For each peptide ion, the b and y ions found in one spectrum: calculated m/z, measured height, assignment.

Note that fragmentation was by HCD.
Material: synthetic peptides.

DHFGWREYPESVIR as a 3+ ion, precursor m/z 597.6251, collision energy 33
175.119 10 "y1+"
253.093 57 "b2+"
350.703 4 "y6++"
400.162 9 "b3+"
464.707 3 "b7++"
474.303 8 "y4+"
546.238 3 "b8++"
574.807 3 "y9++"
603.346 4 "y5+"
659.286 2 "b10++"
667.846 5 "y10++"
696.357 56 "y11++"
700.399 18 "y6+"
702.802 2 "b11++"
769.891 100 "y12++"
863.462 3 "y7+"
992.505 3 "y8+"
1091.469 1 "b8+"

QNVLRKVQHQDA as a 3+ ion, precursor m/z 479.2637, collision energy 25
205.082 40 "y2+"
243.109 20 "b2+"
333.140 30 "y3+"
470.199 20 "y4+"
491.265 20 "y8++"
547.807 50 "y9++"
552.325 80 "b9++"
597.341 100 "y10++"
616.355 40 "b10++"
654.363 90 "y11++"

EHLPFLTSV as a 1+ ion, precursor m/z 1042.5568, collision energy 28
205.118 2 "y2+"
267.109 24 "b2+"
306.166 2 "y3+"
380.193 58 "b3+"
419.250 4 "y4+"
566.318 2 "y5+"
624.314 16 "b5+"
663.371 100 "y6+"
737.398 28 "b6+"
776.455 22 "y7+"
838.446 13 "b7+"
913.514 2 "y8+"
925.478 6 "b8+"

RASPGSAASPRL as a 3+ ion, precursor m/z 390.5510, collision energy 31
158.092 2 "b3++"
193.132 9 "y3++"
206.619 1 "b4++"
228.146 6 "b2+"
236.648 6 "y4++"
278.646 4 "b6++"
288.203 4 "y2+"
314.164 2 "b7++"
315.178 42 "b3+"
385.256 55 "y3+"
412.230 6 "b4+"
469.252 51 "b5+"
472.288 86 "y4+"
543.325 100 "y5+"
556.284 49 "b6+"
614.362 21 "y6+"
627.321 32 "b7+"
698.358 7 "b8+"
701.394 7 "y7+"
758.416 5 "y8+"

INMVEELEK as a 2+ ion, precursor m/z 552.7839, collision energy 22
147.113 10 "y1+"
228.134 80 "b2+"
276.155 5 "y2+"
359.175 20 "b3+"
389.239 4 "y3+"
439.220 5 "y7++"
458.243 7 "b4+"
496.242 10 "y8++"
518.282 7 "y4+"
647.325 56 "y5+"
746.393 49 "y6+"
877.434 100 "y7+"
958.455 1 "b8+"
991.477 44 "y8+"

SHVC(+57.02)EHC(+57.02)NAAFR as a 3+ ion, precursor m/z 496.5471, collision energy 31
175.119 17 "y1+"
225.098 100 "b2+"
322.187 8 "y2+"
324.167 16 "b3+"
369.671 3 "y6++"
375.653 12 "b6++"
393.224 17 "y3+"
438.201 33 "y7++"
455.668 7 "b7++"
464.262 22 "y4+"
484.197 3 "b4+"
502.722 6 "y8++"
512.690 7 "b8++"
548.208 8 "b9++"
578.305 40 "y5+"
582.737 55 "y9++"
583.727 14 "b10++"
613.240 7 "b5+"
632.271 85 "y10++"
738.335 58 "y6+"
750.299 5 "b6+"
875.394 15 "y7+"
1004.437 13 "y8+"

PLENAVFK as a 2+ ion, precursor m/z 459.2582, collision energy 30
147.113 28 "y1+"
211.144 34 "b2+"
294.181 58 "y2+"
340.187 18 "b3+"
393.250 13 "y3+"
454.230 8 "b4+"
464.287 9 "y4+"
525.267 31 "b5+"
578.330 19 "y5+"
624.335 11 "b6+"
707.372 100 "y6+"
820.456 100 "y7+"

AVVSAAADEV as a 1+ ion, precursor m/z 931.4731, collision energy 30
171.113 51 "b2+"
247.129 8 "y2+"
270.181 62 "b3+"
357.213 42 "b4+"
362.156 17 "y3+"
428.250 54 "b5+"
499.287 100 "b6+"
504.230 14 "y5+"
570.325 36 "b7+"
575.267 10 "y6+"
685.352 26 "b8+"

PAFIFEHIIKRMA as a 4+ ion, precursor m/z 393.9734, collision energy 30
169.097 67 "b2+"
290.178 6 "y7+++"
309.691 4 "y5++"
316.166 85 "b3+"
333.192 31 "y8+++"
366.233 7 "y6++"
377.197 22 "y3+"
382.215 7 "y9+++"
421.713 10 "b7++"
429.250 21 "b4+"
434.763 100 "y7++"
499.284 47 "y8++"
505.292 49 "y4+"
572.818 99 "y9++"
576.318 5 "b5+"
618.376 93 "y5+"
629.360 57 "y10++"
702.895 17 "y11++"
705.361 4 "b6+"
731.460 65 "y6+"
868.519 15 "y7+"
997.561 4 "y8+"
1144.630 2 "y9+"

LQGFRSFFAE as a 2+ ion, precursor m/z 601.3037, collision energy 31
148.060 37 "y1+"
219.098 34 "y2+"
242.150 29 "b2+"
299.171 3 "b3+"
366.166 4 "y3+"
418.724 3 "b7++"
492.259 4 "b8++"
527.777 2 "b9++"
544.762 3 "y9++"
602.341 4 "b5+"
689.373 2 "b6+"
756.367 4 "y6+"
836.441 16 "b7+"
903.436 5 "y7+"
960.457 100 "y8+"
983.510 31 "b8+"
1054.547 16 "b9+"
1088.516 9 "y9+"

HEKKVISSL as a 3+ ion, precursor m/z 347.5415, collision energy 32
110.071 100 "immonium H"
132.102 70 "y1+"
219.134 14 "y2+"
262.153 8 "b4++"
267.109 48 "b2+"
306.166 3 "y3+"
311.687 14 "b5++"
368.229 16 "b6++"
395.204 12 "b3+"
411.745 9 "b7++"
455.261 8 "b8++"
523.299 10 "b4+"
622.367 13 "b5+"
735.451 3 "b6+"